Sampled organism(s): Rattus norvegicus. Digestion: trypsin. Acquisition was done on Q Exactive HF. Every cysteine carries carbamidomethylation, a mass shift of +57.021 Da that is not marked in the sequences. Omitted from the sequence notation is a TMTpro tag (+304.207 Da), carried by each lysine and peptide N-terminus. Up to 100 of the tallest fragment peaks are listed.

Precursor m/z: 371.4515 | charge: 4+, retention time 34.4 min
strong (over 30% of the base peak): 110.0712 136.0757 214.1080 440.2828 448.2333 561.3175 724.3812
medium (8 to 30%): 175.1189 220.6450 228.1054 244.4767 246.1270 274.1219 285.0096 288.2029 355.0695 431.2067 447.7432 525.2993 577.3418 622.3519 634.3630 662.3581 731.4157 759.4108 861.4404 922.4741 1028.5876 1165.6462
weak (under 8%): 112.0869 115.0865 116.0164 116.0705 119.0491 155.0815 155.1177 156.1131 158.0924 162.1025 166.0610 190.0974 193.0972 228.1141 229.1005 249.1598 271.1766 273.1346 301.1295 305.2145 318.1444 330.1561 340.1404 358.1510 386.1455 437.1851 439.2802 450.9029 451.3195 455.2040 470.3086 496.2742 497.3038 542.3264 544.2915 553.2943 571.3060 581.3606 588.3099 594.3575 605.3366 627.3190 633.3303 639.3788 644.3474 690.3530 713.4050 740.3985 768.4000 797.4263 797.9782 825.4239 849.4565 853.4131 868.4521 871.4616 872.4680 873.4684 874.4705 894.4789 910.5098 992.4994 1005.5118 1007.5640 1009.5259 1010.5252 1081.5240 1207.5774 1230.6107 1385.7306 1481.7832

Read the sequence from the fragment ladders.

The 4+ precursor ion, m/z 371.4515, has neutral mass 1481.777 Da.

y ions read from the C-terminal end; the starting point is water plus a proton (19.018):
y1 175.1189: +156.1011 = R
y2 288.2029: +113.0840 = L/I
y3 448.2333: +160.0304 = C(+57.02)
y4 561.3175: +113.0842 = L/I
y5 724.3812: +163.0637 = Y
y6 861.4404: +137.0592 = H
y8 1081.5240: +220.0836 = maybe G + Y; order not shown
Difference between MH+ and the last y ion: 401.26 = P with the terminal +304.21

b ladder (N-terminus first), start = proton (1.007):
b ion 622.3519: +621.3446 = maybe M + W, after taking off the terminal +304.21; order not shown
b ion 759.4108: +137.0589 = H
b ion 922.4741: +163.0633 = Y

The steps fix P<220.0836>HYLCLR, where a mass stands for residues that they leave open. Leu and Ile weigh the same, so both are written L.

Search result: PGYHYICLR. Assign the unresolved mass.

220.0836 Da is GY, whose residues add up to 220.085.
Total: 1481.777 Da calculated, 1481.777 Da from the precursor.

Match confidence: very high
Fragment ions:
110.07  imm. H
112.09  imm. R-NH3
136.08  imm. Y
158.09  y1-NH3
175.12  y1
246.13  int(IC-CO)
271.18  y2-NH3
273.13  int(YH-CO)
274.12  int(IC)
288.20  y2
301.13  int(YH)
305.21  intact tag
358.15  int(GYH)
431.21  y3-NH3
437.19  int(YIC)
448.23  y3
544.29  y4-NH3
561.32  y4
594.36  a3
622.35  b3
724.38  y5
731.42  a4
759.41  b4
861.44  y6
894.48  a5
922.47  b5
1081.52  y8